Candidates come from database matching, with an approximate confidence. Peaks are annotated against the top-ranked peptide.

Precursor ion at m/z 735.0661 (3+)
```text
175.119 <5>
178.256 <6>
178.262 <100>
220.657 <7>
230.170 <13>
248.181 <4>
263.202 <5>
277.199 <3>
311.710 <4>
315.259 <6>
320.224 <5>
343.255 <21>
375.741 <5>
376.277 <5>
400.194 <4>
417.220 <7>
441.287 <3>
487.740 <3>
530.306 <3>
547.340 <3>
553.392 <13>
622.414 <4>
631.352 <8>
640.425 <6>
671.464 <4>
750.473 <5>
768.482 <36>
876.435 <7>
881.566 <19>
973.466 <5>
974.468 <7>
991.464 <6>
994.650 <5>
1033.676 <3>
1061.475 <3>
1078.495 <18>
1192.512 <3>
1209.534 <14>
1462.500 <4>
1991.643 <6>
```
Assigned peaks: 175.119 [y1 +R] | 417.220 [y3 +NQ] | 530.306 [y4 +I] | 631.352 [y5 +T] | 876.435 [y7 +NM] | 991.464 [y8 +D] | 1078.495 [y9 +S] | 1209.534 [y10 +M] | 343.255 [b1 +[TMT6plex]-I] | 553.392 [b3 +PL] | 640.425 [b4 +S] | 768.482 [b5 +Q] | 881.566 [b6 +L] | 994.650 [b7 +L] | 400.194 [y3-17] | 1061.475 [y9-17] | 1192.512 [y10-17] | 622.414 [b4-18] | 750.473 [b5-18] | 315.259 [a1] | 230.170 [intact tag]
Proposed sequence: [TMT6plex]-IPLSQLLMSDNMTINQR
Confidence in the match: 99%
Other candidates: none found
Calculated mass: 2202.1703 Da; Mass error: +2.8 ppm; Bond coverage: 13 of 16; Observed mass: 2202.176 Da; Stretches of unproven order: P2-L3, N11-M12, N15-Q16

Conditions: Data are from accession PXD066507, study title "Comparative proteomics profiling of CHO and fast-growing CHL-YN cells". The sample was obtained from Cricetulus griseus. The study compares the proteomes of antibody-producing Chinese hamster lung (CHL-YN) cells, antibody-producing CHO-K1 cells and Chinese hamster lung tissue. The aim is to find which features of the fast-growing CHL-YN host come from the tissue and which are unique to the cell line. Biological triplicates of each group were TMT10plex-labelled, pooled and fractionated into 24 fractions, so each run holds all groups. Sample details: tmt channels: CHO-K1-IgG cells, CHL-YN-IgG cells, lung tissue (triplicates); fraction: 23. The protein sample was treated with trypsin for digestion. Instrument and fragmentation method: Orbitrap Fusion Lumos, HCD.